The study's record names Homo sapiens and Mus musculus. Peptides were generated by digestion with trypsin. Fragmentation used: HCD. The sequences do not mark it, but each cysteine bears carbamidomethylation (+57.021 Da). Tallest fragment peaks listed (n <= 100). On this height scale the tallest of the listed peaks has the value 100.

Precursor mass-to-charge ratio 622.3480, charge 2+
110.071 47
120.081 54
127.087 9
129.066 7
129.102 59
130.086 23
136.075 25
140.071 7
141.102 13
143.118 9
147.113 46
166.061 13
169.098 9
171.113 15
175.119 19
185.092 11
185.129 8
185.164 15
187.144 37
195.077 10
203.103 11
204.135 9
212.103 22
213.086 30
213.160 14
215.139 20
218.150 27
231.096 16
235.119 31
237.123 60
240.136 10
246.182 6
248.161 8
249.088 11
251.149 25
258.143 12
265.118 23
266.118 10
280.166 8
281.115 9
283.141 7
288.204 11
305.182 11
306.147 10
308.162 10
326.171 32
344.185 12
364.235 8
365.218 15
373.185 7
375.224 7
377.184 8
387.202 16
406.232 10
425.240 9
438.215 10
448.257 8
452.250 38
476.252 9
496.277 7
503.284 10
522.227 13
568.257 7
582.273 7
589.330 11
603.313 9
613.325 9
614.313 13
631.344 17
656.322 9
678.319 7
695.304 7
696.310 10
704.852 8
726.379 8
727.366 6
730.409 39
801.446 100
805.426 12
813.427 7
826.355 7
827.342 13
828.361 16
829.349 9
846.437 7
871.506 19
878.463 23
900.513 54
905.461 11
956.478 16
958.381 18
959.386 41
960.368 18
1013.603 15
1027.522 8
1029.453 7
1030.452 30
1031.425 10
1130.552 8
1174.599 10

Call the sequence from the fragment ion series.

Precursor m/z 622.3480 at 2+ works out to 1242.681 Da neutral mass.

y ions, from the C-terminus, starting at water plus a proton (19.018):
y1 147.113: +128.095 = K
y3 375.224: +228.111 = tentatively D + L/I, or E + V, or M + P, order unknown
y4 503.284: +128.060 = Q
y5 631.344: +128.060 = Q
y6 730.409: +99.065 = V
y7 801.446: +71.037 = A
y8 900.513: +99.067 = V
y9 1013.603: +113.090 = L/I
Whole peptide (MH+) minus the last y ion: 230.09 = tentatively E + T, order unknown

The b ladder begins at 1.007 (a proton) and is read from the N-terminus:
b2 231.096: +230.089 = tentatively E + T, order unknown
b3 344.185: +113.089 = L/I

Reading, N- to C-terminus: (230.089 Da)LVAVQQ(228.111 Da)K (unresolved stretches are given as masses). Mass does not tell L from I, so L stands for either.

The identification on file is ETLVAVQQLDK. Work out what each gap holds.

- ET: calculated 230.090, observed 230.089
- LD: calculated 228.111, observed 228.111
Its calculated mass is 1242.682 Da, and the precursor gives 1242.681.

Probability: 99%
Peaks accounted for:
801.446: y7
129.102: y1-H2O
900.513: y8
147.113: y1
730.409: y6
326.171: b3-H2O
213.086: b2-H2O
130.086: y1-NH3
631.344: y5
231.096: b2
1013.603: y9
614.313: y5-NH3
344.185: b3
203.103: a2
503.284: y4
613.325: y5-H2O
425.240: b4-H2O
375.224: y3
496.277: b5-H2O